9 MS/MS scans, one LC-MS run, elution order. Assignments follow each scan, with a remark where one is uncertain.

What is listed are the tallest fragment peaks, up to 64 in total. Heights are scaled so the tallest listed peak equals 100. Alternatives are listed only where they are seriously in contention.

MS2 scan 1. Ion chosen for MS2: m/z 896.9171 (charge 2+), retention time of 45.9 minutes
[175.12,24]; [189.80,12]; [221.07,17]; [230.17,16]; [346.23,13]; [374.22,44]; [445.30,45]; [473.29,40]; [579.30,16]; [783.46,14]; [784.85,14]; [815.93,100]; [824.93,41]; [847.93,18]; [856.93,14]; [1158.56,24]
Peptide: (+229.16)-GSVPAAAAES(+79.97)PSM(+15.99)HR
Estimated confidence: 60%
Close rivals: (+229.16)-GSVPAAAAESPS(+79.97)M(+15.99)HR [30%]
Localization is not certain.
Annotation for the first candidate: 175.12 y1 | 374.22 b2 | 473.29 b3 | 783.46 b7 | 579.30 y5-CH4SO | 346.23 a2 | 445.30 a3 | 847.93 parent-H3PO4²⁺ | 230.17 intact tag

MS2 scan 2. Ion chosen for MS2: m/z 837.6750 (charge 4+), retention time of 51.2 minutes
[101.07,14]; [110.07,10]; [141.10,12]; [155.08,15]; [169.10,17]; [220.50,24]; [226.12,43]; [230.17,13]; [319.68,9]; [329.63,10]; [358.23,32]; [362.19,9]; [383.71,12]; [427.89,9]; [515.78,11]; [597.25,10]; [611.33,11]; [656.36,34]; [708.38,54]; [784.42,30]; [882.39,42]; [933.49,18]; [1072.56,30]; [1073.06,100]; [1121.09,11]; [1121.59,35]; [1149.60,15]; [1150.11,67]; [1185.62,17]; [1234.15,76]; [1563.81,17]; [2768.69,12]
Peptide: (+229.16)-QTS(+79.97)QQPAGPPAQQRPPPQGGPPQPGPGPQR
Estimated confidence: 50%
Close rivals: (+229.16)-QT(+79.97)SQQPAGPPAQQRPPPQGGPPQPGPGPQR [40%]
Localization is not certain.
Annotation for the first candidate: 611.33 y6 | 708.38 y7 | 933.49 y9 | 515.78 y10²⁺ | 1563.81 y16 | 1072.56 y21²⁺ | 1121.09 y22²⁺ | 1149.60 y23²⁺ | 358.23 b1 | 882.39 b5 | 656.36 b4-H3PO4 | 784.42 b5-H3PO4 | 226.12 internal PAG | 101.07 immonium Q | 230.17 intact tag

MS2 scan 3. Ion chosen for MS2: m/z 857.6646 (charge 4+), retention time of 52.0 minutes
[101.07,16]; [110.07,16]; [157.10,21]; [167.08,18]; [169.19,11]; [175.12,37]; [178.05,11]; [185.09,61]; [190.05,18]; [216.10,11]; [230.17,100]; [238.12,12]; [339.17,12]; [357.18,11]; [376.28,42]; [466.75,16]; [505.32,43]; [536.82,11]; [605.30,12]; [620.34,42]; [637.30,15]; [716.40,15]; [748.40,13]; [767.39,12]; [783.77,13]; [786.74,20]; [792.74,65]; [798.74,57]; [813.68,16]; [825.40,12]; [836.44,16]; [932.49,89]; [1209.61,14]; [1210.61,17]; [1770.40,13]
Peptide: (+42.01)-M(+15.99)EEGGRDK(+229.16)T(+79.97)PVQSQQPSATTPSGADEK(+229.16)
Estimated confidence: 80%
Close rivals: -
Annotation: 376.28 y1 | 505.32 y2 | 620.34 y3 | 748.40 y5 | 932.49 y7 | 466.75 y7²⁺ | 190.05 b1 | 637.30 b9-H3PO4²⁺ | 216.10 internal SGA | 357.18 internal PSAT | 101.07 immonium Q | 230.17 intact tag

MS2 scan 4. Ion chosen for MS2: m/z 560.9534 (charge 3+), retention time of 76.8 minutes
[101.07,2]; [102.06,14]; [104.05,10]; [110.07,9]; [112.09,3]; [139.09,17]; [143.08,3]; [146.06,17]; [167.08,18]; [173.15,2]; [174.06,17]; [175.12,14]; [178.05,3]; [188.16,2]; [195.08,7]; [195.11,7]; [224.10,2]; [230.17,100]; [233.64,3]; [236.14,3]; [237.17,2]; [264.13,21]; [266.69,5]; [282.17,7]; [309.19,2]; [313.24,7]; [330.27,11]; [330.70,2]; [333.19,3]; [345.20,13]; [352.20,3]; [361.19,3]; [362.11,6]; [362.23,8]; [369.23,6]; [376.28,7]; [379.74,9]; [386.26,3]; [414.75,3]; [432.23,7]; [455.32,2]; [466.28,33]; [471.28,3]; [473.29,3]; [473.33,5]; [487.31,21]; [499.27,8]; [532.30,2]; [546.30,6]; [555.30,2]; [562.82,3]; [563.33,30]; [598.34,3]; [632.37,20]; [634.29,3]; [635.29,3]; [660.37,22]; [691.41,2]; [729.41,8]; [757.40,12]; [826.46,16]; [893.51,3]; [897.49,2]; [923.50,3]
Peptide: (+42.01)-MEK(+229.16)PPS(+79.97)PPPPPR
Estimated confidence: 99%
Close rivals: -
Chemical formula: C70[13C]4H119N17[15N]O22PS
Calculated monoisotopic mass: 1679.8309 Da
Share of listed intensity explained: 57%
Bonds covered: 7 of 11
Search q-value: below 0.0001
Order taken from the database: E2-K3, P4-S6
Annotation: 175.12 y1 | 369.23 y3 | 466.28 y4 | 233.64 y4²⁺ | 563.33 y5 | 282.17 y5²⁺ | 330.70 y6²⁺ | 174.06 b1 | 660.37 b3 | 352.20 y3-NH3 | 546.30 y5-NH3 | 729.41 y7-H3PO4 | 826.46 y8-H3PO4 | 923.50 y9-H3PO4 | 146.06 a1 | 632.37 a3 | 362.11 internal PPS(+79.97) | 102.06 immonium E | 104.05 immonium M | 112.09 immonium R-NH3 | 230.17 intact tag

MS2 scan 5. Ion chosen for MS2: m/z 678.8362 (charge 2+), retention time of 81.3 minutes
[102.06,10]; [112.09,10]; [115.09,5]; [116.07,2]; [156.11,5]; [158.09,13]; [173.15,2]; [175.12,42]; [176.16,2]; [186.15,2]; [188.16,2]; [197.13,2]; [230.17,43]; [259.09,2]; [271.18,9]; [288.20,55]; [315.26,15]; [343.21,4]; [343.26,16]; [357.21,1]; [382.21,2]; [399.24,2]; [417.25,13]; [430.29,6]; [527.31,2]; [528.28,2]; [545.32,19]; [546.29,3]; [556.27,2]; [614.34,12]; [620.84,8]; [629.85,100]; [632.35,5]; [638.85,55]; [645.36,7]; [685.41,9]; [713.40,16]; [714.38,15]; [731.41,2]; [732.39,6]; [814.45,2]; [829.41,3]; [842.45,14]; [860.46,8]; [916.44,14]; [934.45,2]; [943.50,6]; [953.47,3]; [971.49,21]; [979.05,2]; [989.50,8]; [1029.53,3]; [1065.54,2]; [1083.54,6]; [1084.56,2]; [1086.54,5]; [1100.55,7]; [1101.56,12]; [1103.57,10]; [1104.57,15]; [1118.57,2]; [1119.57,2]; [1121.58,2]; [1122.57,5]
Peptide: (+229.16)-LSDS(+79.97)VEELR
Estimated confidence: 99%
Close rivals: -
Chemical formula: C51[13C]4H95N13[15N]O23P
Calculated monoisotopic mass: 1355.6537 Da
Share of listed intensity explained: 68%
Bonds covered: 8 of 8
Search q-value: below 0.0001
Order taken from the database: none
Annotation: 175.12 y1 | 288.20 y2 | 417.25 y3 | 546.29 y4 | 645.36 y5 | 343.26 b1 | 430.29 b2 | 545.32 b3 | 158.09 y1-NH3 | 271.18 y2-NH3 | 399.24 y3-H2O | 528.28 y4-H2O | 714.38 y6-H3PO4 | 829.41 y7-H3PO4 | 916.44 y8-H3PO4 | 527.31 b3-H2O | 614.34 b4-H3PO4 | 713.40 b5-H3PO4 | 842.45 b6-H3PO4 | 971.49 b7-H3PO4 | 315.26 a1 | 629.85 parent-H3PO4²⁺ | 259.09 internal EE | 102.06 immonium E | 112.09 immonium R-NH3 | 230.17 intact tag

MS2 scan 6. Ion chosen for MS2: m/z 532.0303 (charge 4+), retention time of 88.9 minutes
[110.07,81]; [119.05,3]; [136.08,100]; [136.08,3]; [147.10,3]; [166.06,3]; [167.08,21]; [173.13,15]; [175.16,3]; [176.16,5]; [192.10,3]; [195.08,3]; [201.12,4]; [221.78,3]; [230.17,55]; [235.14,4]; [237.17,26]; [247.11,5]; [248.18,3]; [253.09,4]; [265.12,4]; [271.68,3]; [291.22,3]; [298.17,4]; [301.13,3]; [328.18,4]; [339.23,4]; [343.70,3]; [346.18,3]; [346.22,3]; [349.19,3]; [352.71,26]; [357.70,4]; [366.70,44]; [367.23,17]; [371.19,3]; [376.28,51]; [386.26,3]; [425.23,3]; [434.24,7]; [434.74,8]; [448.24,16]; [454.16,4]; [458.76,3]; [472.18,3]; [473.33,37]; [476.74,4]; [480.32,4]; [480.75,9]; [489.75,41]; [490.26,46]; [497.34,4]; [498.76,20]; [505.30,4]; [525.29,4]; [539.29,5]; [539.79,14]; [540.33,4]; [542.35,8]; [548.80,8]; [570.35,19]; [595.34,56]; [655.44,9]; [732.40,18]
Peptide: (+229.16)-HLDHYTVYNLS(+79.97)PK(+229.16)
Estimated confidence: 95%
Close rivals: -
Chemical formula: C89[13C]8H148N21[15N]2O28P
Calculated monoisotopic mass: 2124.0811 Da
Share of listed intensity explained: 76%
Bonds covered: 8 of 12
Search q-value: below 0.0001
Order taken from the database: V7-S11
Annotation: 376.28 y1 | 473.33 y2 | 237.17 y2²⁺ | 367.23 b1 | 480.32 b2 | 595.34 b3 | 298.17 b3²⁺ | 732.40 b4 | 366.70 b4²⁺ | 448.24 b5²⁺ | 498.76 b6²⁺ | 542.35 y3-H3PO4 | 271.68 y3-H3PO4²⁺ | 655.44 y4-H3PO4 | 357.70 b4-H2O²⁺ | 489.75 b6-H2O²⁺ | 539.29 b7-H2O²⁺ | 339.23 a1 | 173.13 internal TV-CO | 201.12 internal TV | 247.11 internal YT-H2O | 253.09 internal DH | 265.12 internal YT | 301.13 internal HY | 110.07 immonium H | 136.08 immonium Y | 230.17 intact tag | 490.26 b6-H2O²⁺ iso1

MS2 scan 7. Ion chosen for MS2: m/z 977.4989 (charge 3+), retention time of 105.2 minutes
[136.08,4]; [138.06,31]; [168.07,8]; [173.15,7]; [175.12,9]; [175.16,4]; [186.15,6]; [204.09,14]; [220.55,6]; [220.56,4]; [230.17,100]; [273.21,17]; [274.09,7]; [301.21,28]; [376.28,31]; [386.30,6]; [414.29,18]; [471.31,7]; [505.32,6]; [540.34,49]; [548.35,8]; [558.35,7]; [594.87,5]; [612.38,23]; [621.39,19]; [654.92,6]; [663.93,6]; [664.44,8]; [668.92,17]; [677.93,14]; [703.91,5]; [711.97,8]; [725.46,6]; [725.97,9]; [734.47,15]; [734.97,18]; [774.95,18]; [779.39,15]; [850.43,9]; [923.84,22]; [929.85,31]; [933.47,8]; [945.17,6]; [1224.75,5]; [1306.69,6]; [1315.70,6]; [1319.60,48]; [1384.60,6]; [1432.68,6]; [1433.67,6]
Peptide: (+229.16)-ALGS(+79.97)PTK(+229.16)QLLPC(+57.02)EM(+15.99)AC(+57.02)NEK(+229.16)
Estimated confidence: 55%
Close rivals: (+229.16)-ALGSPT(+79.97)K(+229.16)QLLPC(+57.02)EM(+15.99)AC(+57.02)NEK(+229.16) [45%]
Localization is not certain.
Annotation for the first candidate: 376.28 y1 | 505.32 y2 | 779.39 y4 | 850.43 y5 | 301.21 b1 | 414.29 b2 | 471.31 b3 | 933.47 y6-CH4SO | 1319.60 y9-CH4SO | 1432.68 y10-CH4SO | 540.34 b4-H3PO4 | 548.35 b7-H3PO4²⁺ | 612.38 b8-H3PO4²⁺ | 668.92 b9-H3PO4²⁺ | 725.46 b10-H3PO4²⁺ | 273.21 a1 | 386.30 a2 | 230.17 intact tag | 725.97 b10-H3PO4²⁺ iso1

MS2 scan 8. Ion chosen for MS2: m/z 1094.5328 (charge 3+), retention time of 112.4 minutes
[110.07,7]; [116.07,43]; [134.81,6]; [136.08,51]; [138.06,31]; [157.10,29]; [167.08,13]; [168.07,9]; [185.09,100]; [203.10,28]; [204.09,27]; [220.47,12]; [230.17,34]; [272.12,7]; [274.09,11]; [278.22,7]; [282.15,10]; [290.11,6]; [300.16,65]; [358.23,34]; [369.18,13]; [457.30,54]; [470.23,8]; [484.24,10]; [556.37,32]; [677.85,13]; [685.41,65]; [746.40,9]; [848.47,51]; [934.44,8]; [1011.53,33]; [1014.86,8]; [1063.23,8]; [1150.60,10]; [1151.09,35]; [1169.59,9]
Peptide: (+229.16)-QVVEYYASQGIS(+79.97)PGAPRPSTPAMTPSPSP
Estimated confidence: 30%
Close rivals: (+229.16)-QVVEYYASQGISPGAPRPST(+79.97)PAMTPSPSP [25%]; (+229.16)-QVVEYYASQGISPGAPRPSTPAMT(+79.97)PSPSP [15%]; (+229.16)-QVVEYYASQGISPGAPRPS(+79.97)TPAMTPSPSP [10%]
Localization is not certain.
Annotation for the first candidate: 116.07 y1 | 203.10 y2 | 300.16 y3 | 484.24 y5 | 358.23 b1 | 457.30 b2 | 556.37 b3 | 685.41 b4 | 848.47 b5 | 1011.53 b6 | 185.09 y2-H2O | 282.15 y3-H2O | 369.18 y4-H2O | 1150.60 b20-H3PO4²⁺ | 272.12 internal SPS | 136.08 immonium Y | 230.17 intact tag

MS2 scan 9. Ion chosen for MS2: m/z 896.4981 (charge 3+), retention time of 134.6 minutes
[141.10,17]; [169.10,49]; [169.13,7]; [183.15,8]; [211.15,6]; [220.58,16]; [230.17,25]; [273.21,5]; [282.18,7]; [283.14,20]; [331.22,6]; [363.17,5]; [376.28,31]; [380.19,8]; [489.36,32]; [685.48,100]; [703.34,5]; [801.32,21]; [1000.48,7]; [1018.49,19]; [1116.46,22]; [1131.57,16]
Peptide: (+229.16)-TSS(+79.97)TDLSDIPALPANPIPVIK(+229.16)
Estimated confidence: 40%
Close rivals: (+229.16)-TS(+79.97)STDLSDIPALPANPIPVIK(+229.16) [35%]; (+229.16)-TSST(+79.97)DLSDIPALPANPIPVIK(+229.16) [15%]
Localization is not certain.
Annotation for the first candidate: 376.28 y1 | 489.36 y2 | 685.48 y4 | 331.22 b1 | 801.32 b5 | 1116.46 b8 | 703.34 b5-H3PO4 | 1018.49 b8-H3PO4 | 1131.57 b9-H3PO4 | 141.10 internal PA-CO | 169.10 internal PA | 183.15 internal IP-CO | 211.15 internal IP | 282.18 internal IPA | 283.14 internal PAN | 380.19 internal PANP | 230.17 intact tag

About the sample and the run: The material is from Mus musculus. Sample conditions: method: TMT labelled, phosphopeptide enrichment, LC-MS/MS. Digestion was done with trypsin. Dissociation method: HCD.